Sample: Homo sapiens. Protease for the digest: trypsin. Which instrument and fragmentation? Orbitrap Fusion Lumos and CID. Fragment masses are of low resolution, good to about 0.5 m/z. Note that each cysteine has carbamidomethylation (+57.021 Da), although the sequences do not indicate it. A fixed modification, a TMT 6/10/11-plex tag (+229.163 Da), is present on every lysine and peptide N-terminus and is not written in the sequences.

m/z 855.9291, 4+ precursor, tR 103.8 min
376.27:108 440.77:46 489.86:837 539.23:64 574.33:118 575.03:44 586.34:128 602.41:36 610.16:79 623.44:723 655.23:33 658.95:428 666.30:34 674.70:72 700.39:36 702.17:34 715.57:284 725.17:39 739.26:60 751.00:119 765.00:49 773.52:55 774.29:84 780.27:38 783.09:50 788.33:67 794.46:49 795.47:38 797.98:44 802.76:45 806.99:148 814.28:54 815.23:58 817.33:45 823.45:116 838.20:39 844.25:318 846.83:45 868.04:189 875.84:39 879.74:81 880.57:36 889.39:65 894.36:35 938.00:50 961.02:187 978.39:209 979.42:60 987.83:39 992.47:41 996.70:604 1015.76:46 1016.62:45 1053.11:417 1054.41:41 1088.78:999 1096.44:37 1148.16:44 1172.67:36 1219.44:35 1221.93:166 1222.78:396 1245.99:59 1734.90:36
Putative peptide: SGEVDATSDQEESVAWALAPAVPQS(ph)PLK
Posterior probability: 0.99
Lower-ranked matches: none close
Modified residues: phosphorylation on S25; Chemical formula: C141[13C]8H237N34[15N]2O53P; Calculated monoisotopic mass: 3419.6903 Da; Precursor error: -0.9 ppm; Explained intensity: 75%; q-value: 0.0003; Species: Homo sapiens; Residues the ladder does not order: S1-V4, D5-A6, S8-Q10, E11-V14, P20-A21, P23-S25, P26-L27
Explained peaks: 1088.78 [b19++]; 489.86 [y6++]; 623.44 [y9++]; 996.70 [b17++]; 658.95 [y10++]; 1053.11 [b18++]; 844.25 [y13++]; 715.57 [y11++]; 978.39 [y6+]; 868.04 [b15++]; 961.02 [b16++]; 1221.93 [b22++]; 586.34 [y3+]; 751.00 [y12++]; 574.33 [a4+ or y9-H3PO4++]; 823.45 [b14-H2O++]; 376.27 [y1+]; 879.74 [y14++]; 788.33 [b6+]; 889.39 [b7+]; 539.23 [y7++]; 979.42 [y6+ M+1]; 440.77 [y6-H3PO4++]; 602.41 [b4+]; 1172.67 [b21++]; 1219.44 [b10+]; 666.30 [y11-H3PO4++]